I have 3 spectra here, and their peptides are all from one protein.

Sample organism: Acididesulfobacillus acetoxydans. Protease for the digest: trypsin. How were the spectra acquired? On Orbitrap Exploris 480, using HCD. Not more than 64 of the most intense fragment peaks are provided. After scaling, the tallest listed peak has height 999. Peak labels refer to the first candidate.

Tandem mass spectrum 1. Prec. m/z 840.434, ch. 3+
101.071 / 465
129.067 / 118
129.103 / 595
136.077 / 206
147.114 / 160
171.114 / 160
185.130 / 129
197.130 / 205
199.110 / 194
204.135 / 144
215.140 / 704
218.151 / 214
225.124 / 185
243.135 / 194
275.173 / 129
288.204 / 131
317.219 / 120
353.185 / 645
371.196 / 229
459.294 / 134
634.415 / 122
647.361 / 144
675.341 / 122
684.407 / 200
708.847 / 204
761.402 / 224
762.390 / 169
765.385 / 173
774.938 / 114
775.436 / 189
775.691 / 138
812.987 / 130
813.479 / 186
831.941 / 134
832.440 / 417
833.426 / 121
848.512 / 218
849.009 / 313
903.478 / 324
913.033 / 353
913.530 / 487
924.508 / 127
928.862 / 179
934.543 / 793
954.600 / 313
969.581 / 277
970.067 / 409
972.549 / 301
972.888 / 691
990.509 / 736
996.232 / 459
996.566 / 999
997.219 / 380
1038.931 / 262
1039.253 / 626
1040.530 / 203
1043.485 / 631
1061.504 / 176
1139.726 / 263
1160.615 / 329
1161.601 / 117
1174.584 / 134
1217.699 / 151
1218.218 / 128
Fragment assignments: 101.071 = imm Q; 129.103 = y1-18; 147.114 = y1; 204.135 = y2; 275.173 = y3; 459.294 = y5; 647.361 = y7; 708.847 = b15^2+; 761.402 = y8; 765.385 = b16^2+; 832.440 = y9; 903.478 = y10; 990.509 = y11; 1043.485 = b11-18; 1061.504 = b11; 1160.615 = y13; 1174.584 = b12
Leading candidate: KTPGVDMSTGSLGQGLSAANGMALAGK (firm)
Another precursor seems to contribute: ELQANPNRPAAGTVIEAELDKGKGPVATVLVAK/4 at m/z 839.97, with 218.151 = y2; 243.135 = b2; 317.219 = y3; 371.196 = b3; 954.600 = y10; 1139.726 = y12

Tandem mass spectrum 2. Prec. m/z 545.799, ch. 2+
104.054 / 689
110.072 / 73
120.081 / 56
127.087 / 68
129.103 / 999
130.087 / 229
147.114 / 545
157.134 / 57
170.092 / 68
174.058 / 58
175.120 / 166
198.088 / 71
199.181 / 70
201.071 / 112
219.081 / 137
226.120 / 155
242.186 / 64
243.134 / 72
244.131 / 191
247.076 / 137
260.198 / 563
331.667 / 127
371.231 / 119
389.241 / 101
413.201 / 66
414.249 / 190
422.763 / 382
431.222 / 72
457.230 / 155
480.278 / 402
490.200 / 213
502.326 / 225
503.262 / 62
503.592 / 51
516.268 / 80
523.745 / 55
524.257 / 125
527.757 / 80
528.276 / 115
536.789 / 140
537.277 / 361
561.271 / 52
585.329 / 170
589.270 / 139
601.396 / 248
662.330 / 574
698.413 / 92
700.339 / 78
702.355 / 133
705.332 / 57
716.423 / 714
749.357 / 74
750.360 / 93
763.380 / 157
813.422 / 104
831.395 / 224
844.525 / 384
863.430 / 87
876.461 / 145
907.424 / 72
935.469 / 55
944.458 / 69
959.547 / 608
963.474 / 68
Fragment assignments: 104.054 = imm M; 129.103 = y1-18; 130.087 = y1-17; 147.114 = y1; 219.081 = a2; 242.186 = y2-18; 243.134 = internal LE; 244.131 = internal DK; 247.076 = b2; 260.198 = y2; 371.231 = y3-18; 389.241 = y3; 414.249 = y7-17^2+; 422.763 = y7^2+; 457.230 = internal DVLE; 480.278 = y8^2+; 490.200 = b4; 502.326 = y4; 536.789 = p-18^2+; 561.271 = a5; 589.270 = b5; 601.396 = y5; 698.413 = y6-18; 702.355 = b6; 716.423 = y6; 831.395 = b7; 844.525 = y7; 959.547 = y8
Leading candidate: MDKDVLELK (firm)

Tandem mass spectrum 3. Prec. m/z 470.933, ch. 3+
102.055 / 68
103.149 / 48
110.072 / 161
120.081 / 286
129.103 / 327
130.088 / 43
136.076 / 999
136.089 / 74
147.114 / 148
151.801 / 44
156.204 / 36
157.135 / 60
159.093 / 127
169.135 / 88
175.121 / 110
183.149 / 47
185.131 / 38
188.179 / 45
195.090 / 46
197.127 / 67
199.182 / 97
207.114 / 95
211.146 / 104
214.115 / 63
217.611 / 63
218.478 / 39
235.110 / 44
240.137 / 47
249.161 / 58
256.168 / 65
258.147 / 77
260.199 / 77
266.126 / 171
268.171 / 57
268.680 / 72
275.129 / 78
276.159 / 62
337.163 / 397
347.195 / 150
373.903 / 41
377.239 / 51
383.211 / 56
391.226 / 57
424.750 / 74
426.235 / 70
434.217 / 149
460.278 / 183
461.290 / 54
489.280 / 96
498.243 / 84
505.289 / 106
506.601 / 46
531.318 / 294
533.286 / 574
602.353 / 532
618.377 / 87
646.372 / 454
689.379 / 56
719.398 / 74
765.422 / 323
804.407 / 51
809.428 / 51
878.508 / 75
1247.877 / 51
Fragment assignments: 102.055 = imm E; 110.072 = imm H; 129.103 = y1-18; 130.088 = y1-17; 136.076 = imm Y; 147.114 = y1; 157.135 = internal AL-28; 185.131 = internal AL; 195.090 = b2; 207.114 = internal YA-28; 217.611 = b5^2+; 235.110 = internal YA; 240.137 = internal AAP; 256.168 = internal AAL; 258.147 = y2-18; 266.126 = b3; 276.159 = y2; 337.163 = b4; 347.195 = y3; 383.211 = y7^2+; 434.217 = b5; 460.278 = y4; 505.289 = a6; 531.318 = y5; 533.286 = b6; 602.353 = y6; 618.377 = a7; 646.372 = b7; 765.422 = y7; 809.428 = b8; 878.508 = y8
Leading candidate: GHAAPVLYAALAEK (firm)

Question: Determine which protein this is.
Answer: 1-deoxy-D-xylulose-5-phosphate synthase (DEACI_0331, A0A8S0WKY8).

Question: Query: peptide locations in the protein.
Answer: MDKDVLELK (1-9), GHAAPVLYAALAEK (69-82), KTPGVDMSTGSLGQGLSAANGMALAGK (108-134).

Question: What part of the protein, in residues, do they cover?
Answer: Covered residues: 50/278 (18%).